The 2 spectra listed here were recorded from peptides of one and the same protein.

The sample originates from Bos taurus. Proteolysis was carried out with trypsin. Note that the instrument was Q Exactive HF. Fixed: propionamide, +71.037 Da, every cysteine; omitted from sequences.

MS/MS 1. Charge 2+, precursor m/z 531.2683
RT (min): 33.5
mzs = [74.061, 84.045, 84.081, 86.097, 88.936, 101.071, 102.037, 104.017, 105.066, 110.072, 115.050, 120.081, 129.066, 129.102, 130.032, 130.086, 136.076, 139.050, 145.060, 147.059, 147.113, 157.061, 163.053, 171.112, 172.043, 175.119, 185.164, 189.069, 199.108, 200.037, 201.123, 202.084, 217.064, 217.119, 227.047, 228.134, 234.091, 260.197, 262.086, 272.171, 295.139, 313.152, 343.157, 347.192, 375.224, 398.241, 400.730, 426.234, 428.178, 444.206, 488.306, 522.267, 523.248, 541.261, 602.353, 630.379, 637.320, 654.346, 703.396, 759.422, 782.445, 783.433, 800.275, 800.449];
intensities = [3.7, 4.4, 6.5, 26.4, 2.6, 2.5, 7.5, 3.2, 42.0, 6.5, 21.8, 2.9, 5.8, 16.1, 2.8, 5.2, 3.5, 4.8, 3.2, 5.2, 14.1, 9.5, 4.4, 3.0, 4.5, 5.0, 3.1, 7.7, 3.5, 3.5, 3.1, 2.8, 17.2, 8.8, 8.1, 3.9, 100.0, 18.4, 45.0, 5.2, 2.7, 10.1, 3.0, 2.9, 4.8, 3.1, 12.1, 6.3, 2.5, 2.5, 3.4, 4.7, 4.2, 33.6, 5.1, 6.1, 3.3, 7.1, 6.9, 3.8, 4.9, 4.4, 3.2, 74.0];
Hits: {"SCPTNLDIK": "confident"}
Matched peaks:
74.061,imm T
84.081,imm K-NH3
86.097,imm L/I
129.102,y1-H2O
130.086,y1-NH3
147.113,y1
171.112,PT-CO internal
199.108,PT internal
228.134,NL internal
234.091,a2
260.197,y2
262.086,b2
295.139,PTN-H2O internal
313.152,PTN internal
375.224,y3
400.730,y7++
426.234,PTNL internal
444.206,TNLD internal
488.306,y4
522.267,precursor-H2O++
541.261,PTNLD internal
602.353,y5
654.346,PTNLDI internal
703.396,y6
782.445,y7-H2O
783.433,y7-NH3
800.449,y7
Probable co-eluting peptide: SGGTEGLLAEK, charge 2, m/z 531.28; its peaks: b2 145.060, b3 202.084, y3 347.192, y6 630.379, y7 759.422

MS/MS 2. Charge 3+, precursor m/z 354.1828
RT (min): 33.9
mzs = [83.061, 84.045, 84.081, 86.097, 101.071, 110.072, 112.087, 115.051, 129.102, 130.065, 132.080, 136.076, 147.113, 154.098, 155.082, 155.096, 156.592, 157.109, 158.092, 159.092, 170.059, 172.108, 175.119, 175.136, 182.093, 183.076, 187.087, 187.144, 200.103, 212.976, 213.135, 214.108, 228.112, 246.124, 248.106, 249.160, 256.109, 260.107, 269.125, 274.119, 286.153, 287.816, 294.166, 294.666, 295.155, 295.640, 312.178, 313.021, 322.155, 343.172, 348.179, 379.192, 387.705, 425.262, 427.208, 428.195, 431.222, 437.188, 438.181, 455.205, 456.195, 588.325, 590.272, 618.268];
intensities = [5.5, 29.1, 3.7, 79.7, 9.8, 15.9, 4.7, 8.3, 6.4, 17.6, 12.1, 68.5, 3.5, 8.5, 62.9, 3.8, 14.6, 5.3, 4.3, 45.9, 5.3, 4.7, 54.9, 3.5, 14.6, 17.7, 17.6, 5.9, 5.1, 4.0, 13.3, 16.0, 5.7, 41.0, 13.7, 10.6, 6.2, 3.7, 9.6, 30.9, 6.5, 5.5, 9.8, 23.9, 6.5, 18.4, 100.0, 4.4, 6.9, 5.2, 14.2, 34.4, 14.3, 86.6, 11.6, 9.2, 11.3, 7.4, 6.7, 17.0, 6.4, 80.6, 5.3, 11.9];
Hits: {"QASWYIHR": "confident"}
Matched peaks:
84.045,imm Q-NH3
86.097,imm L/I
101.071,a1
110.072,imm H
112.087,imm R-NH3
136.076,imm Y
156.592,y2++
157.109,y1-H2O
158.092,y1-NH3
159.092,imm W
172.108,a2
175.119,y1
182.093,b2-H2O
183.076,b2-NH3
200.103,b2
213.135,y3++
246.124,SW-CO internal
256.109,SW-H2O internal
269.125,b3-H2O
274.119,SW internal
286.153,y4-NH3++
287.816,y6+++
294.166,y2-H2O
294.666,y4++
312.178,y2
348.179,precursor-H2O+++
379.192,y5-NH3++
387.705,y5++
425.262,y3
431.222,y6++
455.205,b4-H2O
588.325,y4
618.268,b5-H2O

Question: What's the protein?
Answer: Dihydropyrimidine dehydrogenase [NADP(+)] (DPYD, Q28007).

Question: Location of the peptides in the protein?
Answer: SCPTNLDIK (90-98), QASWYIHR (498-505).

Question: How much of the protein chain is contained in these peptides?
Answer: 2% of the sequence (17 out of 1025 residues).